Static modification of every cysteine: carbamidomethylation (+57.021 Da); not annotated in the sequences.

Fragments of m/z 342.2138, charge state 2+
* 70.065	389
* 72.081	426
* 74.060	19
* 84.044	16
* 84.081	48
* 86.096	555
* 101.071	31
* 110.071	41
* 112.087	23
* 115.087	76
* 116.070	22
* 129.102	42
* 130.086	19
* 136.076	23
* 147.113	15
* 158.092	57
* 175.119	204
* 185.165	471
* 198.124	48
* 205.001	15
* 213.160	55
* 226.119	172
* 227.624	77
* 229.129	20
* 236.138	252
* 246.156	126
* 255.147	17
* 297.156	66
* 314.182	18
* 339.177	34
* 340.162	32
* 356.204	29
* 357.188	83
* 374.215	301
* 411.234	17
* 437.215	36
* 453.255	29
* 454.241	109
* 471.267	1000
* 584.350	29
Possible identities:
* VLPAGAR | 0.70
Observed mass: 682.413 Da
Identified fragments: 70.065 -> imm P, 72.081 -> imm V, 86.096 -> imm L/I, 112.087 -> imm R-NH3, 158.092 -> y_1-NH3, 175.119 -> y_1, 185.165 -> a_2, 213.160 -> b_2, 226.119 -> int PAG, 227.624 -> y_5-NH3++, 229.129 -> y_2-NH3, 236.138 -> y_5++, 246.156 -> y_2, 297.156 -> int PAGA, 356.204 -> y_4-H2O, 357.188 -> y_4-NH3, 374.215 -> y_4, 454.241 -> y_5-NH3, 471.267 -> y_5, 584.350 -> y_6

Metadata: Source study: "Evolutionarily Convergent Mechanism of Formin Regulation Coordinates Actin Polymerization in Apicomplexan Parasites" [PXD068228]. Sample from Toxoplasma gondii ME49. Experimental condition: strain: ME49; extract: in-gel tryptic digest. The enzyme used for digestion was trypsin. Measured on Orbitrap Eclipse.